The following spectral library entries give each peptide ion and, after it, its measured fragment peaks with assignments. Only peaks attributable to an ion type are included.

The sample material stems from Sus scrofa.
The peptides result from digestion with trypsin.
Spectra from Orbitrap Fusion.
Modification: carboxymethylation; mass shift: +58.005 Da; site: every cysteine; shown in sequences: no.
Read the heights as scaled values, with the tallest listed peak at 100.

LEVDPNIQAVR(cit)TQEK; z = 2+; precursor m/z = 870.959
{147.1143, 6} (y1)
{212.1052, 28} (internal-PN)
{213.0882, 4} (internal-DP)
{215.1411, 48} (a2)
{242.1523, 5} (internal-IQ)
{243.1364, 100} (b2)
{258.1459, 4} (y2-18)
{276.1584, 8} (y2)
{325.1909, 18} (internal-PNI)
{326.1360, 6} (internal-EVD-18)
{327.1331, 9} (internal-DPN)
{342.2075, 10} (b3)
{344.1500, 6} (internal-EVD)
{387.1917, 6} (y3-17)
{404.2203, 6} (y3)
{440.2190, 11} (internal-DPNI)
{453.2520, 12} (internal-PNIQ)
{457.2352, 22} (b4)
{472.2547, 6} (y8-17^2)
{505.2669, 47} (y4)
{524.2854, 7} (internal-PNIQA)
{623.3545, 8} (internal-PNIQAV)
{634.3421, 20} (y11-17^2)
{642.8554, 33} (y11^2)
{645.3251, 8} (y5-17)
{651.3096, 7} (b6-17)
{662.3516, 19} (y5)
{668.3298, 7} (b6)
{691.8576, 6} (y12-17^2)
{700.3579, 5} (y12^2)
{744.3991, 5} (y6-17)
{761.4216, 11} (y6)
{781.4151, 12} (b7)
{815.4246, 11} (y7-17)
{832.4564, 33} (y7)
{943.4933, 18} (y8-17)
{960.5165, 39} (y8)
{962.5059, 5} (b9-18)
{980.4945, 6} (b9)
{1056.5734, 7} (y9-17)
{1073.5967, 17} (y9)
{1187.6433, 9} (y10)
{1267.6696, 18} (y11-17)
{1284.6954, 43} (y11)
{1382.6899, 7} (y12-17)
{1399.7150, 11} (y12)
How sure: good

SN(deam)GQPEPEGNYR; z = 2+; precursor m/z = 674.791
{175.1186, 2} (y1)
{186.0870, 2} (internal-GQ)
{199.1074, 2} (internal-PE-28)
{203.0659, 2} (b2)
{227.1021, 5} (internal-PE)
{242.0767, 2} (b3-18)
{260.0875, 3} (b3)
{301.1142, 5} (internal-N(deam)GQ)
{338.1819, 1} (y2)
{360.1510, 2} (a4)
{368.1746, 5} (y6^2)
{370.1354, 10} (b4-18)
{371.1210, 7} (b4-17)
{388.1463, 18} (b4)
{481.2221, 7} (y8^2)
{509.2462, 7} (y4)
{536.2462, 6} (y9-18^2)
{596.2313, 2} (b6-18)
{614.2421, 5} (b6)
{622.7623, 1} (y11-17^2)
{638.2878, 2} (y5)
{666.2820, 2} (p-17^2)
{718.3176, 2} (y6-17)
{735.3403, 48} (y6)
{846.3748, 1} (y7-18)
{864.3818, 5} (y7)
{943.4236, 2} (y8-18)
{944.4163, 2} (y8-17)
{961.4343, 100} (y8)
{1072.4622, 1} (y9-17)
How sure: firm

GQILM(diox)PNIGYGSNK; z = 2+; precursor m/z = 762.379
{129.1036, 4} (y1-18)
{130.0874, 1} (y1-17)
{136.0770, 3} (Y immonium)
{147.1145, 2} (y1)
{158.0946, 2} (a2)
{169.0624, 14} (b2-17)
{186.0893, 65} (b2)
{199.1829, 5} (internal-IL-28)
{212.1053, 5} (internal-PN)
{227.1778, 7} (internal-IL)
{249.1288, 3} (internal-LM(diox)-28)
{261.1580, 3} (y2)
{271.1787, 3} (a3)
{277.1248, 10} (internal-LM(diox))
{282.1474, 2} (b3-17)
{299.1749, 26} (b3)
{325.1913, 4} (internal-PNI)
{348.1916, 2} (y3)
{375.1378, 2} (internal-M(diox)PN)
{382.2129, 1} (internal-PNIG)
{384.2665, 2} (a4)
{387.2052, 1} (y4-18)
{390.2107, 8} (internal-ILM(diox))
{405.2138, 12} (y4)
{412.2628, 2} (b4)
{475.2458, 5} (y9^2)
{488.2231, 3} (internal-LM(diox)PN)
{545.2808, 2} (internal-PNIGY)
{547.2949, 3} (a5)
{558.2670, 3} (b5-17)
{568.2792, 9} (y5)
{575.2927, 4} (b5)
{607.2916, 2} (y6-18)
{608.2769, 2} (y6-17)
{625.3021, 26} (y6)
{738.3867, 9} (y7)
{769.3622, 2} (b7-17)
{835.4088, 2} (y8-17)
{852.4305, 6} (y8)
{931.4702, 4} (y9-18)
{932.4620, 10} (y9-17)
{949.4842, 100} (y9)
{1094.5039, 2} (y10-18)
{1095.4982, 2} (y10-17)
{1112.5145, 32} (y10)
{1207.5872, 1} (y11-18)
{1225.5996, 28} (y11)
{1321.6704, 1} (y12-17)
{1338.6824, 7} (y12)
How sure: good

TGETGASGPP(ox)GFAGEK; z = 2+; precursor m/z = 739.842
{129.1026, 4} (y1-18)
{130.0864, 3} (y1-17)
{131.0818, 5} (a2)
{147.1129, 9} (y1)
{159.0768, 19} (b2)
{171.0767, 7} (internal-P(ox)G)
{187.0717, 6} (internal-GE)
{213.0870, 5} (internal-ET-18)
{230.1134, 3} (internal-TGA)
{231.0977, 5} (internal-ET)
{242.1143, 8} (internal-SGP)
{260.1248, 4} (a3)
{268.1308, 5} (internal-GPP(ox))
{270.1094, 8} (b3-18)
{288.1197, 25} (b3)
{313.1504, 3} (internal-ASGP)
{317.1463, 4} (internal-TGAS)
{333.1780, 12} (y3)
{371.1580, 7} (b4-18)
{389.1684, 13} (b4)
{404.2147, 14} (y4)
{409.7074, 5} (y8^2)
{428.1787, 12} (b5-18)
{446.1892, 6} (b5)
{499.2160, 19} (b6-18)
{517.2282, 13} (b6)
{551.2869, 4} (y5)
{586.2493, 8} (b7-18)
{596.2870, 7} (y13^2)
{604.2597, 5} (b7)
{608.3030, 6} (y6)
{643.2711, 14} (b8-18)
{661.2827, 7} (b8)
{721.3506, 17} (y7)
{730.8369, 15} (p-18^2)
{758.3417, 4} (b9)
{818.4042, 88} (y8)
{875.4252, 83} (y9)
{944.4398, 5} (y10-18)
{962.4577, 100} (y10)
{1033.4950, 28} (y11)
{1090.5135, 59} (y12)
{1191.5603, 26} (y13)
How sure: good